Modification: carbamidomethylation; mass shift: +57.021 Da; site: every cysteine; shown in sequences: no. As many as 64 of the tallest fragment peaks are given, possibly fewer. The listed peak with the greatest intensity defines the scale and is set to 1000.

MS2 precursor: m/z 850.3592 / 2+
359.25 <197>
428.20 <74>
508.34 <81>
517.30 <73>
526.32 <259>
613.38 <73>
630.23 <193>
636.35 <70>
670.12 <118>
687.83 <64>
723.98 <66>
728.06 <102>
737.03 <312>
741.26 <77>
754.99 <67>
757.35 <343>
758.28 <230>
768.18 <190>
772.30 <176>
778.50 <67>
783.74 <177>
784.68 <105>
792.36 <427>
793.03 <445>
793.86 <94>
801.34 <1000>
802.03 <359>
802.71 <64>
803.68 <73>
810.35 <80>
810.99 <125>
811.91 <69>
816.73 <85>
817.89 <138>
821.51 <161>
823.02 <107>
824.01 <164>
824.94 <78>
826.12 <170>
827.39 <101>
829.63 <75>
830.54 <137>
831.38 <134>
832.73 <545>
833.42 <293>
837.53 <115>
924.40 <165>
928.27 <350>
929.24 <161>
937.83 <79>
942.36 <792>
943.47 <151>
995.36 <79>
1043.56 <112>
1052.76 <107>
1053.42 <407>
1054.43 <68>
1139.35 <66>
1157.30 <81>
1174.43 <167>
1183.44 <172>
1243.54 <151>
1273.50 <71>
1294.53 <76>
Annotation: 359.25 is y3 +PSR | 768.18 is y6 +NQS[Phospho] | 942.36 is y8 +SS | 1183.44 is y10 +LQ | 737.03 is y12²⁺ +CE | 517.30 is b4 | 630.23 is b5 +L | 758.28 is b6 +Q | 1174.43 is b10 | 428.20 is y4-H3PO4 | 757.35 is y7-H3PO4 | 1294.53 is y11-H2O | 687.83 is y12-H3PO4²⁺ | 741.26 is b6-NH3 | 827.39 is b7-H2O | 1243.54 is b11-H3PO4 | 801.34 is precursor-H3PO4²⁺ | 943.47 is y8 13C
Proposed peptide: NLCELQSSNQS[Phospho]PSR
Conf.: 95%
Elemental formula: C63H107N22O29PS | Matched intensity: 38% | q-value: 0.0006

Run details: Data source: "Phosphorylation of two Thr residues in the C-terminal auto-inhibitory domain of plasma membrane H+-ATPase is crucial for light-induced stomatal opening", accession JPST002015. The sample was taken from Arabidopsis thaliana. Sample conditions: material: guard cell protoplasts; extract: phosphopeptides (HAMMOC enrichment). The digest was prepared with trypsin. The instrument used was LTQ Orbitrap. Fragment tolerance: 0.5 m/z.